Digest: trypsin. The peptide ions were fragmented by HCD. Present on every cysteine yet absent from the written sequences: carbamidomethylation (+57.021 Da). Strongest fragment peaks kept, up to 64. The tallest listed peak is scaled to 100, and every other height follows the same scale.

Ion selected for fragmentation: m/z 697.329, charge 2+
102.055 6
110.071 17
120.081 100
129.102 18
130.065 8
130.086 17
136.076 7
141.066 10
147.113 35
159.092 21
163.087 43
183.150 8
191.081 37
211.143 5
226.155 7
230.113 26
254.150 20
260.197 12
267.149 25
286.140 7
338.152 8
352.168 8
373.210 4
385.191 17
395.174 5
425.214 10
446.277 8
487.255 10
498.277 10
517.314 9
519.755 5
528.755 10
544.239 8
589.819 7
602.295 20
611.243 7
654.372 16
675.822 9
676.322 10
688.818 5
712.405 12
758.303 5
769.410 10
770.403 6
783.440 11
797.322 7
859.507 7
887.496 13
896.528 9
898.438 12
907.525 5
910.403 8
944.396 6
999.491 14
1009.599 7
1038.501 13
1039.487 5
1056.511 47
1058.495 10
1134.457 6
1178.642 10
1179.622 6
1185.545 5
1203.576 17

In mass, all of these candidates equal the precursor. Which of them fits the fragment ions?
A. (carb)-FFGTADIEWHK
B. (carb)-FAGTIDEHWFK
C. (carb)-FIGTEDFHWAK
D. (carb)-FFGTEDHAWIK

D: (carb)-FFGTEDHAWIK.

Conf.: 99%
Interpreted peaks: 102.055: immonium E; 110.071: immonium H; 120.081: immonium F; 129.102: y1-H2O; 130.086: y1-NH3; 147.113: y1; 159.092: immonium W; 163.087: a1; 191.081: b1; 260.197: y2; 338.152: b2; 395.174: b3; 446.277: y3; 517.314: y4; 519.755: y9-H2O^2; 528.755: y9^2; 602.295: y10^2; 654.372: y5; 688.818: parent-NH3^2; 769.410: y6; 898.438: y7; 999.491: y8; 1038.501: y9-H2O; 1039.487: y9-NH3; 1056.511: y9; 1134.457: b9; 1203.576: y10